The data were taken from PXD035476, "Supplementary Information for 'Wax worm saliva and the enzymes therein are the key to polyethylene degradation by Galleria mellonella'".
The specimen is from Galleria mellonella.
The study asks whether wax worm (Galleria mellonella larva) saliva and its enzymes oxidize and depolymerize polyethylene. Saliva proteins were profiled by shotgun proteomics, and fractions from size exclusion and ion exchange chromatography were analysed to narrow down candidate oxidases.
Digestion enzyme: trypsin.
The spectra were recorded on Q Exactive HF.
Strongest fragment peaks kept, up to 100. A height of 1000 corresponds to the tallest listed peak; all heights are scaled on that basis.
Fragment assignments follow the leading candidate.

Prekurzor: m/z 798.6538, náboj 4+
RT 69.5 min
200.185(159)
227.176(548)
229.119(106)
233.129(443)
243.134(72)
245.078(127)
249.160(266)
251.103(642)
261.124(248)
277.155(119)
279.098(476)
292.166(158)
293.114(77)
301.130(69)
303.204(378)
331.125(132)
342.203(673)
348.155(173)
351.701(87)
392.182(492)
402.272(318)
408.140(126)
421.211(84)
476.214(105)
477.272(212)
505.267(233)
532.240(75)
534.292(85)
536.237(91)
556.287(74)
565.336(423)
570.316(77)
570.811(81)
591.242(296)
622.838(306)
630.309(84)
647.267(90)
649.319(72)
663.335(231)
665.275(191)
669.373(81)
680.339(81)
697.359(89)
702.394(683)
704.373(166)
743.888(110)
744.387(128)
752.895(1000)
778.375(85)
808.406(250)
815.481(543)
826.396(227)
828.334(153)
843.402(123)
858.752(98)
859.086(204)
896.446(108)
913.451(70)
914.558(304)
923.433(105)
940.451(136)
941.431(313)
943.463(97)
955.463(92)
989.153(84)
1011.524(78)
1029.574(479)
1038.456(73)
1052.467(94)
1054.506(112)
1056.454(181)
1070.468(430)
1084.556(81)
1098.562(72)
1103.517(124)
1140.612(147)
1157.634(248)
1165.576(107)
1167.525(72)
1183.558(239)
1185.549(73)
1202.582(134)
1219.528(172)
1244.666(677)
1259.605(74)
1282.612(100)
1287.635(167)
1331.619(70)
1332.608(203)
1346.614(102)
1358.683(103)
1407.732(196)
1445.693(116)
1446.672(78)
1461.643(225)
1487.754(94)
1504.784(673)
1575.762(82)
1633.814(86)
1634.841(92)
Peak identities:
b2	227.176
internal-LD	229.119
internal-PY-CO	233.129
internal-LE	243.134
internal-N[Deamidated]E	245.078
internal-YI-CO	249.160
internal-YS	251.103
internal-PY	261.124
internal-YI	277.155
internal-DY	279.098
internal-YK	292.166
internal-EY	293.114
internal-HY	301.130
y3	303.204
internal-SQD	331.125
b3	342.203
internal-PYS	348.155
y6^2	351.701
internal-LDY	392.182
y4	402.272
internal-N[Deamidated]EY	408.140
internal-EYK	421.211
internal-PYSQ	476.214
a4	477.272
b4	505.267
internal-KEYL	534.292
internal-N[Deamidated]EYK	536.237
y5	565.336
y10-H2O^2	570.316
y10-NH3^2	570.811
internal-PYSQD	591.242
y11^2	622.838
y17^3	680.339
y6	702.394
y12^2	704.373
y13-H2O^2	743.888
y13-NH3^2	744.387
y13^2	752.895
y14-H2O^2	808.406
y7	815.481
y21^3	858.752
y21^3 isotope	859.086
y22^3	896.446
y8	914.558
y24^3	989.153
y9	1029.574
y10-NH3	1140.612
y10	1157.634
y11	1244.666
b10	1282.612
y21^2	1287.635
y12	1407.732
b11	1445.693
y13-NH3	1487.754
y13	1504.784
y14	1633.814
Proposed peptide: ILDYIN[Deamidated]EYKEYLEPYSQDVLHYVGVK
P(correct): 85%
Elemental formula: C150H219N31O46; Calculated monoisotopic mass: 3190.5750 Da; Mass error: +3.5 ppm; Intensity explained: 72%; Bonds covered: 19 of 25; Source protein: Arylphorin (LOC113516268, Q24995); Residues whose order the peaks leave open: N6-K9, G24-K26